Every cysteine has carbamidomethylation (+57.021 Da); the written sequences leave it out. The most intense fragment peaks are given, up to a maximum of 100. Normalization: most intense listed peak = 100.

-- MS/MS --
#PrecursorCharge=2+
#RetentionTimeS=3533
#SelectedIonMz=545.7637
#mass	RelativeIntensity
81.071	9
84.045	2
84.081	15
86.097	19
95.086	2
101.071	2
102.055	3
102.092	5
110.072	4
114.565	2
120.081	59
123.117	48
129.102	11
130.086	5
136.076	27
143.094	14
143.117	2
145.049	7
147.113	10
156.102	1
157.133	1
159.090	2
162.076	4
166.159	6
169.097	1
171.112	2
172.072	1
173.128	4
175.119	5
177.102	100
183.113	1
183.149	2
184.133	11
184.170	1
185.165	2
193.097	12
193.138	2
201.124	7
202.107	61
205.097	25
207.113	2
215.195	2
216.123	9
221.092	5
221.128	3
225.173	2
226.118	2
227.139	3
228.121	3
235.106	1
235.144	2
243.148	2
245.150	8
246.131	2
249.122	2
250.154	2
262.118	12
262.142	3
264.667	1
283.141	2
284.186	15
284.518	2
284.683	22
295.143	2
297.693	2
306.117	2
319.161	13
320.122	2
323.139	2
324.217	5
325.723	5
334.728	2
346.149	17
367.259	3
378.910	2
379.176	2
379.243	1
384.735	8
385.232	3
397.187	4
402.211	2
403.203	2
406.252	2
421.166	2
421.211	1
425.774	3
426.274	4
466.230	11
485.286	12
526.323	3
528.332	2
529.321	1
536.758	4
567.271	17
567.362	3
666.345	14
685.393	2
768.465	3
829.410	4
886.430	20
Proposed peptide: GFGYVTFGDK 0.99
Protein: Eukaryotic initiation factor 4B (EIF4B, D7FML6) | Location: 182-191 | Species: Ectocarpus siliculosus | Observed mass: 1089.513 Da | Order taken from the database: G1-F2, V5-T6
Matched peaks:
* 84.081 = immonium K-NH3
* 120.081 = immonium F
* 129.102 = y1-H2O
* 130.086 = y1-NH3
* 136.076 = immonium Y
* 147.113 = y1
* 173.128 = internal-VT-CO
* 177.102 = a2
* 183.113 = internal-VT-H2O
* 193.097 = internal-GY-CO
* 201.124 = internal-VT
* 205.097 = b2
* 221.092 = internal-GY
* 221.128 = internal-TF-CO
* 249.122 = internal-TF
* 262.118 = b3
* 262.142 = y2
* 319.161 = y3
* 320.122 = internal-FGD
* 421.211 = internal-GYVT
* 466.230 = y4
* 536.758 = parent-H2O 2+
* 666.345 = y6
* 829.410 = y7
* 886.430 = y8

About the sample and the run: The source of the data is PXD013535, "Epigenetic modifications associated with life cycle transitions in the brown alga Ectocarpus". The sample comes from Ectocarpus siliculosus. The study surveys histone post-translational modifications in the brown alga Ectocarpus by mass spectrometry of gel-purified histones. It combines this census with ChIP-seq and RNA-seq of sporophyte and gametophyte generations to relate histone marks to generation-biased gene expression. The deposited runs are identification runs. Sample details: strain: Ec32; material: histones from isolated nuclei; extract: acid-extracted histones, SDS-PAGE gel band, protease digest. Peptides were produced with trypsin as the protease. These are HCD spectra acquired on Q Exactive HF-X.